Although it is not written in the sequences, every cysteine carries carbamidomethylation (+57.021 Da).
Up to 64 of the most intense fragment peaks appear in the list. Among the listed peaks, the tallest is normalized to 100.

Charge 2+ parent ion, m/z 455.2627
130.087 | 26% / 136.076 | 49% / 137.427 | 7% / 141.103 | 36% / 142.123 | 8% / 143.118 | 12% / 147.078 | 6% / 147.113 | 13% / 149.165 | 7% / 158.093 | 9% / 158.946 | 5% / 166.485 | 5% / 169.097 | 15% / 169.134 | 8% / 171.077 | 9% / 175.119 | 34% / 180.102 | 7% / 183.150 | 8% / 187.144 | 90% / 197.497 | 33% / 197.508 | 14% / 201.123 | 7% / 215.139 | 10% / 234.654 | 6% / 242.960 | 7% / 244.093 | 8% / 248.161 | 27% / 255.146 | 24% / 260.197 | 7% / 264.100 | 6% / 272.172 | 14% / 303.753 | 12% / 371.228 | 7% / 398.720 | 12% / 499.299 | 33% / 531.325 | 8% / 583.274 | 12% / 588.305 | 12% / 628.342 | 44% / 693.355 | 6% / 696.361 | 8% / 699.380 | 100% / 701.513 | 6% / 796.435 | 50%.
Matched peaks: 175.119 y1+; 272.172 y2+; 499.299 y4+; 628.342 y5+; 699.380 y6+; 796.435 y7+; 398.720 y7++; 158.093 y1-NH3+; 255.146 y2-NH3+; 183.150 a2+
Top candidate: IPAENLPR 99%
Formula: C40H68N12O12; Calculated monoisotopic mass: 908.5080 Da; Error: +3.2 ppm; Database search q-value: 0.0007; Measured neutral mass: 908.511 Da; Order not fixed by the main ion series: N5-L6

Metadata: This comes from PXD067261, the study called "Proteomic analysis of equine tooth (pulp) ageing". The sample derives from Equus caballus. Label-free proteomics of horse cheek tooth dental pulp to characterise protein changes with ageing and dental disease. Teeth came from mature adult, old healthy and diseased (apical infection) horses, with old healthy teeth as age-matched controls for disease. The sample: material: dental pulp of cheek tooth; extract: guanidine hydrochloride extract. Digestion was done with trypsin. Data were collected on Q Exactive HF.